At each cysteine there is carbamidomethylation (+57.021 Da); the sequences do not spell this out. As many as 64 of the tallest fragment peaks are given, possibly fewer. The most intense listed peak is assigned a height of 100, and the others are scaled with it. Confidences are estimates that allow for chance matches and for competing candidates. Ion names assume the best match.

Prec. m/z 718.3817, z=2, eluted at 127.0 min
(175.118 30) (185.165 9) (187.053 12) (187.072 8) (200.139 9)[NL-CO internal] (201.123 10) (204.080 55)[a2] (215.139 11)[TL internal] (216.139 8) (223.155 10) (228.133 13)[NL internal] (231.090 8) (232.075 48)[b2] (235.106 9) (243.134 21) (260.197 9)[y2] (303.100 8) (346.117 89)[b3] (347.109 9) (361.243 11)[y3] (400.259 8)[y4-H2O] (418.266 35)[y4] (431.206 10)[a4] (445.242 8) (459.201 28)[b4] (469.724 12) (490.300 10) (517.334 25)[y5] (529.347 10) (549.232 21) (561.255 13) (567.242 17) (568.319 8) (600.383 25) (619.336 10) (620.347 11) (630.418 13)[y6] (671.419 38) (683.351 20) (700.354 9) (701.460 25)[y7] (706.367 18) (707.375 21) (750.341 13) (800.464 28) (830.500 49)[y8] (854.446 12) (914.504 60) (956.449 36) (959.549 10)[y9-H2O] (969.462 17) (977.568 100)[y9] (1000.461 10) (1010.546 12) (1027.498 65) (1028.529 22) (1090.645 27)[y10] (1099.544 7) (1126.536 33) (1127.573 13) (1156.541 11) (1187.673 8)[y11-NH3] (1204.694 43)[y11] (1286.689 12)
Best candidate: CANLFEALVGTLK (99%)
Molecular formula: C64H106N16O19S
Theoretical neutral mass: 1434.7541 Da
Precursor mass error: -3.6 ppm
Matched intensity: 46%
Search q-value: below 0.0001
Precursor neutral mass: 1434.749 Da
Residues whose order the peaks leave open: C1-A2, L12-K13
Likely interfering peptide: HILGFDTGDAVLNEAAQILR (3+, m/z 718.38): y1 = 175.12, y4 = 529.35, y5 = 600.38, y6 = 671.42, b6 = 683.35, y7 = 800.46, y8 = 914.50, b9 = 956.45

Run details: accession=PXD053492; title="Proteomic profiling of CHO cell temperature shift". Organism(s): Cricetulus griseus. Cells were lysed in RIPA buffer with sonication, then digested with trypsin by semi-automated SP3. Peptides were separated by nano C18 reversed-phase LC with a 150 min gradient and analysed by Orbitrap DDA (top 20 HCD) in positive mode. Recorded for this sample: strain: CHO-K1 (monoclonal antibody producing); material: cells; medium: SFM-II; treatment: temperature shift to 31 °C. Proteolysis was carried out with trypsin. The peptide ions were fragmented by HCD; the mass spectrometer was Orbitrap Eclipse.